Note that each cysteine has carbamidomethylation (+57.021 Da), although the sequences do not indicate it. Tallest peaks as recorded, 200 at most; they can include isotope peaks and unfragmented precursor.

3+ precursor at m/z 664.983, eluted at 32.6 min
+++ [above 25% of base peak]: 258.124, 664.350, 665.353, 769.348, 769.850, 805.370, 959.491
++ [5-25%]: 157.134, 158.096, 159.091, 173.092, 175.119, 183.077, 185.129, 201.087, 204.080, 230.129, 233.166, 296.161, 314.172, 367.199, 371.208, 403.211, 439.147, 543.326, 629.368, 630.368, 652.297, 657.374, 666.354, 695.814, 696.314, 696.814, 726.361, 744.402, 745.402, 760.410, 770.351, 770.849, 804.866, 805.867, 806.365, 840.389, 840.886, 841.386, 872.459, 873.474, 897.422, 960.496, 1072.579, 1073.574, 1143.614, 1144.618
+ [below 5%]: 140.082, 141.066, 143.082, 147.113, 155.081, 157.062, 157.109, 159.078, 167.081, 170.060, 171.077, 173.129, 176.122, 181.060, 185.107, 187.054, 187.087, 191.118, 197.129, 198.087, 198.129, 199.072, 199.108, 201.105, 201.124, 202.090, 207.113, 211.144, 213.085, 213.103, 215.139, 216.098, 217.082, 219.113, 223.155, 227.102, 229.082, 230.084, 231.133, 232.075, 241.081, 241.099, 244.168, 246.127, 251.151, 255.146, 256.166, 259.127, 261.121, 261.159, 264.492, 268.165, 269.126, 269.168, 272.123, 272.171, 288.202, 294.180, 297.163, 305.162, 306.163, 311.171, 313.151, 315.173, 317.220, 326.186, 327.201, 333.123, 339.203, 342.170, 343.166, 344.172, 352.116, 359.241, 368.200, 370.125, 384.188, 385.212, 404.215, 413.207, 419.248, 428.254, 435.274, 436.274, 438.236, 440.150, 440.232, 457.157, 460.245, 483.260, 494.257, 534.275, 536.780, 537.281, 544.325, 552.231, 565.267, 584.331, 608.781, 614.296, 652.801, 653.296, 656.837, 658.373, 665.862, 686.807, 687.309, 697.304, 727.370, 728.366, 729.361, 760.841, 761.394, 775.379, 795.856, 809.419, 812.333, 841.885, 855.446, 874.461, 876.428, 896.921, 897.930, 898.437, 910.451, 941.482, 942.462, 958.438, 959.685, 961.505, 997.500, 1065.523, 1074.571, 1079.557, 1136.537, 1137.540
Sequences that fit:
- EALAAFSSSSCRPPEMPR (confident)
PTMs: only the fixed ones
Molecular formula: C83H133N25O28S2
Calculated mass: 1991.9193 Da
Explained intensity: 39%
Taxon: Mus musculus
Observed mass: 1991.927 Da
Matched peaks: 175.119 y1+ | 272.171 y2+ | 403.211 y3+ | 726.361 y6+ | 565.267 y9++ | 608.781 y10++ | 652.297 y11++ | 695.814 y12++ | 769.348 y13++ | 804.866 y14++ | 840.389 y15++ | 896.921 y16++ | 201.087 b2+ | 314.172 b3+ | 385.212 b4+ | 157.109 y1-H2O+ | 255.146 y2-NH3+ | 686.807 y12-H2O++ | 687.309 y12-NH3++ | 760.841 y13-NH3++ | 183.077 b2-H2O+ | 296.161 b3-H2O+ | 367.199 b4-H2O+ | 438.236 b5-H2O+ | 173.092 a2+ | 256.166 internal ALA | 327.201 internal ALAA | 176.122 y1+ M+1 | 202.090 b2+ M+1 | 297.163 b3-H2O+ M+1 | 315.173 b3+ M+1 | 368.200 b4-H2O+ M+1 | 404.215 y3+ M+1 | 652.801 y11++ M+1 | 696.314 y12++ M+1 | 696.814 y12++ M+2 | 727.370 y6+ M+1 | 769.850 y13++ M+1 | 770.351 y13++ M+2 | 770.849 y13++ M+3 | 805.370 y14++ M+1 | 805.867 y14++ M+2 | 806.365 y14++ M+3 | 840.886 y15++ M+1 | 841.386 y15++ M+2 | 841.885 y15++ M+3 | 897.422 y16++ M+1 | 897.930 y16++ M+2 | 898.437 y16++ M+3

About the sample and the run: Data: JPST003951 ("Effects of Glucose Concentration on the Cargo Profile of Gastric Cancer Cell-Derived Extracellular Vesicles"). The origin of the sample is Mus musculus. The sample: strain: GAN-KP gastric cancer cells; material: extracellular vesicles from conditioned medium. Protease for the digest: trypsin. The peptides were measured on Q Exactive.